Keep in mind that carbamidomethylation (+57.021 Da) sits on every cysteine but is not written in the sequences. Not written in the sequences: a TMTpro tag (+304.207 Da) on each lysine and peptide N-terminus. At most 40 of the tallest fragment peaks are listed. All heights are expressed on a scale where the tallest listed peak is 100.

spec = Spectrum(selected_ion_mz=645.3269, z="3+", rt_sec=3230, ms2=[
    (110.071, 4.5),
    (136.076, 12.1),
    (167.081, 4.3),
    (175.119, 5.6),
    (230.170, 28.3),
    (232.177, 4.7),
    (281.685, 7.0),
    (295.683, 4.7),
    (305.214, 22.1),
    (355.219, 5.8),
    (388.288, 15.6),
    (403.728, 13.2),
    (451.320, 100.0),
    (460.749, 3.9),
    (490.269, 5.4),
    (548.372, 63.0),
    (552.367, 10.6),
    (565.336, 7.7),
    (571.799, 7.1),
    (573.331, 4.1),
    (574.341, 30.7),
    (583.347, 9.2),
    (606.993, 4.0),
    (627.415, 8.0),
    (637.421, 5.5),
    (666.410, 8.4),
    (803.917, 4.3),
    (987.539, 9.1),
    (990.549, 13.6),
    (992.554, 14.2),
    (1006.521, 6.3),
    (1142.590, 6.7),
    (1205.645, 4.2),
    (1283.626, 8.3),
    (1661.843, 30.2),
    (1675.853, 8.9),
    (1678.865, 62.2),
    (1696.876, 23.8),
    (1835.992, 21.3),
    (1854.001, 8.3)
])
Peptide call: REFS[+79.9663]GGSYNTK 98%
Modifications: phosphorylation on S4
Error: -0.2 ppm
Intensity explained: 29%
Bond coverage: 4 of 10
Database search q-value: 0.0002
Protein match: Serine/threonine-protein kinase MRCK alpha (Cdc42bpa, Q3UU96)
Protein's organism: Mus musculus
What each peak is: 136.076 (Imm-Y), 295.683 (b2^2+), 305.214 (whole tag), 403.728 (b4-98^2+), 451.320 (y1), 460.749 (b6-98^2+), 552.367 (y2), 573.331 (b2-17), 666.410 (y3)

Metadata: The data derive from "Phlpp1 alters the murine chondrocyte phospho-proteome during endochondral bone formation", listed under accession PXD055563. Sample from Mus musculus. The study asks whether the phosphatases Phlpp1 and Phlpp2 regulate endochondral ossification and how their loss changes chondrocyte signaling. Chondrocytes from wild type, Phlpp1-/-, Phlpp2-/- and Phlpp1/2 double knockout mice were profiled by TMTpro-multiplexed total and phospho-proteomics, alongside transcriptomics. Recorded for this sample: material: chondrocytes; extract: phosphopeptide enriched (Fe-NTA); fraction: 09. Digestion protease: trypsin. Instrument: Orbitrap Fusion Lumos.